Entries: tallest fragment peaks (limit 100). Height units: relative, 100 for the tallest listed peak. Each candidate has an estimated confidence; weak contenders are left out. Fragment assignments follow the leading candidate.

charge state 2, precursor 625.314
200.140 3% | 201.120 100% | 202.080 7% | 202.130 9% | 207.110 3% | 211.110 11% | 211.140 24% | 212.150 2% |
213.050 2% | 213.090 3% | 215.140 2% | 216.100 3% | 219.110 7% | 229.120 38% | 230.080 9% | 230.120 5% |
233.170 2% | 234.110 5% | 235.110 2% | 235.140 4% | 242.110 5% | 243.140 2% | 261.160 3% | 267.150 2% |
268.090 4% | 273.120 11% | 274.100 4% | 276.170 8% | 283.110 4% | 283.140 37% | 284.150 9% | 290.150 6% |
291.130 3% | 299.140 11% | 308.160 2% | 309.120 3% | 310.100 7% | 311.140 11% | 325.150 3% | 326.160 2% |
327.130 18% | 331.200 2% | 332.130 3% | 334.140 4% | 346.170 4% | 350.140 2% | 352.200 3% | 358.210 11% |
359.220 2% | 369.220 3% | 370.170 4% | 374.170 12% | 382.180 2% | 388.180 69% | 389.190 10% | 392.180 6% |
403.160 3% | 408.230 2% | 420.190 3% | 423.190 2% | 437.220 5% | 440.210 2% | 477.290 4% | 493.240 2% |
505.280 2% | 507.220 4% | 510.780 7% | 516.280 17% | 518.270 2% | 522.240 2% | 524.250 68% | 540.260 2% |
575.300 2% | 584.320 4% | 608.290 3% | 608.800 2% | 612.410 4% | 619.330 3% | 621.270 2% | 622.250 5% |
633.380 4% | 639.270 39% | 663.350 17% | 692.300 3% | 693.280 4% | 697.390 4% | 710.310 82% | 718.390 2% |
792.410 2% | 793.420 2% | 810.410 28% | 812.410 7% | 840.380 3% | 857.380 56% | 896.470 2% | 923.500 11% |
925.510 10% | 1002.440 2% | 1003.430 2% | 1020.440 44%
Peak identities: 388.180 [y_4], 810.410 [y_7], 327.130 [b_3], 516.280 [y_5], 663.350 [y_6], 358.210 [internal PLF], 299.140 [a_3], 923.500 [y_8], 273.120 [y_3-H2O], 230.080 [b_2], 310.100 [b_3-NH3], 510.780 [y_9²⁺], 202.080 [a_2], 234.110 [y_2], 274.100 [y_3-NH3], 633.380 [internal PLFFK], 370.170 [y_4-H2O], 291.130 [y_3], 216.100 [y_2-H2O], 309.120 [b_3-H2O], 423.190 [b_4-NH3], 505.280 [internal PLFF], 440.210 [b_4], 408.230 [internal LFF], 793.420 [y_7-H2O iso1], 792.410 [y_7-H2O], 213.050 [b_2-NH3]
Hits:
#1 NDPLFFKPGSQ, 99%
PTMs: none | Elemental formula: C58H84N14O17 | Monoisotopic mass: 1248.6139 Da | Explained intensity: 26% | Cleavages seen: 8 of 10 | Species: Rattus norvegicus | Measured neutral mass: 1248.613 Da | Order not shown by the fragments: N1-D2, S10-Q11

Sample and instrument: Origin (species): Rattus norvegicus. Primary rat hepatocyte proteins digested and analysed by LC-MS/MS on a Q Exactive HF-X to identify 3-OH-NBP-modified Cys, Lys and Ser sites. Proteins were proteolysed with trypsin. Run on Q Exactive HF-X.